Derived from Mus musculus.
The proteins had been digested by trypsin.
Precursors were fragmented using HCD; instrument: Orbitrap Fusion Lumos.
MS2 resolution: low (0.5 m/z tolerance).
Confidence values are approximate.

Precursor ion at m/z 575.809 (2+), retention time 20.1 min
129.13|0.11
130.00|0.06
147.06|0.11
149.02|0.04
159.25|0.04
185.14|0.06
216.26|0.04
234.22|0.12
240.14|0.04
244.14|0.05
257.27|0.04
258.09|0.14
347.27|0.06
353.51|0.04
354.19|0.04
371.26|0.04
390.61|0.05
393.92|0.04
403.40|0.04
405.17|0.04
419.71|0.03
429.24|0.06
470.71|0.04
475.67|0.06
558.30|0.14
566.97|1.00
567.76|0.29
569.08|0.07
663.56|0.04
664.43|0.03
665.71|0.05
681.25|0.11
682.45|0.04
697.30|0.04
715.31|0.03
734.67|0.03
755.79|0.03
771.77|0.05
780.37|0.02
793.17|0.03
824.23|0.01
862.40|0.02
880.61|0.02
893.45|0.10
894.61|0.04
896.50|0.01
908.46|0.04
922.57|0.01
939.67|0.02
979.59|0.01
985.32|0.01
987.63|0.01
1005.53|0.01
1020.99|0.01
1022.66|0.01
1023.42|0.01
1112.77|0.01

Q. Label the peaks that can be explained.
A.
* 566.97 = parent-H2O 2+
* 258.09 = b2
* 129.13 = y1-H2O
* 147.06 = y1
* 681.25 = y5
* 893.45 = y7
* 390.61 = y6 2+
* 240.14 = b2-H2O
* 894.61 = y7 M+1
* 354.19 = b3-NH3
* 371.26 = b3
* 780.37 = y6

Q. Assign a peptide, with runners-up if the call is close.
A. QELVDYKQK 99%

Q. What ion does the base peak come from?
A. The peak at m/z 566.97 is parent-H2O 2+: the whole peptide after loss of water.

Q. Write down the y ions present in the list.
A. y1, y5, y6 and y7.

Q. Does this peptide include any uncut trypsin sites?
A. 1; cleavage was missed after K7.

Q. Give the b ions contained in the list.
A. b2 and b3.